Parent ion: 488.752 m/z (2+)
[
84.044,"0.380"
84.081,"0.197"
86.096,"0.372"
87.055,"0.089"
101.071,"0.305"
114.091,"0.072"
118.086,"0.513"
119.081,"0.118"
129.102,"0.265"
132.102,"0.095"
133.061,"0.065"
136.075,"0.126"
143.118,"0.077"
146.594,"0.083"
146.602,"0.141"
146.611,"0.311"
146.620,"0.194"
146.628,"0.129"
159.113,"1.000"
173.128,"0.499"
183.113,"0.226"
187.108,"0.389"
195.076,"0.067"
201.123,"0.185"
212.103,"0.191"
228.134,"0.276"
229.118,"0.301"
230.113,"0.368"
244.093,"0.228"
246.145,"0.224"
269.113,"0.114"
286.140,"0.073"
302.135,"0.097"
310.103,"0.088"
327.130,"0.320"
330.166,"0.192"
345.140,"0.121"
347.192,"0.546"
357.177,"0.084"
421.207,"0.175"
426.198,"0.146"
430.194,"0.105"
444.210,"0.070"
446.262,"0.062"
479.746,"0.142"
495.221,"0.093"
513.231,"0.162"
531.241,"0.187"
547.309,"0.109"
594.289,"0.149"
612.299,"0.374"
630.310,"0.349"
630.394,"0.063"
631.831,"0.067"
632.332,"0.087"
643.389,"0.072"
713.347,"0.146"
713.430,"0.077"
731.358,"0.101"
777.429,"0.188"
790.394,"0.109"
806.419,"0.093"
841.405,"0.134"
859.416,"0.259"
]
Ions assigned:
| m/z | ion |
|---|---|
| 118.086 | y1 |
| 246.145 | y2 |
| 347.192 | y3 |
| 446.262 | y4 |
| 547.309 | y5 |
| 790.394 | y7 |
| 187.108 | b2 |
| 302.135 | b3 |
| 430.194 | b4 |
| 531.241 | b5 |
| 630.310 | b6 |
| 731.358 | b7 |
| 859.416 | b8 |
| 228.134 | y2-H2O |
| 229.118 | y2-NH3 |
| 330.166 | y3-NH3 |
| 513.231 | b5-H2O |
| 612.299 | b6-H2O |
| 713.347 | b7-H2O |
| 841.405 | b8-H2O |
| 159.113 | a2 |
| 479.746 | prec-H2O++ |
| 173.128 | internal TV-CO |
| 183.113 | internal TV-H2O |
| 201.123 | internal TV |
| 212.103 | internal QT-H2O |
| 230.113 | internal QT |
| 244.093 | internal DQ |
| 327.130 | internal DQT-H2O |
| 345.140 | internal DQT |
| 444.210 | internal VDQT |
| 84.044 | Q-NH3 immonium |
| 101.071 | Q immonium |
Possible sequences:
- SVDQTVTQV, 0.99
Elemental formula: C40H69N11O17; Matched intensity: 69%; Source protein: GATOR1 complex protein DEPDC5 (DEPDC5, O75140); Position in protein: 68-76; Observed mass: 975.489 Da

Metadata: The analysed material came from Homo sapiens. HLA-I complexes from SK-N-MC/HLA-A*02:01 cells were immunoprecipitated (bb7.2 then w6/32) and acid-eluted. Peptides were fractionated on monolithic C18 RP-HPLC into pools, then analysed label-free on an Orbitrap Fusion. Conditions of this sample: run type: fraction series; strain: SK-N-MC expressing HLA-A*02:01; material: cells; health: Ewing sarcoma; treatment: interferon gamma; dose: 100 IU/mL; time: 24 h; extract: HLA class I peptides (bb7.2 immunoprecipitation); fraction: 1. Digestion: none; peptides measured without protease treatment. Mass spectrometer: Orbitrap Fusion. Fragmentation method: HCD.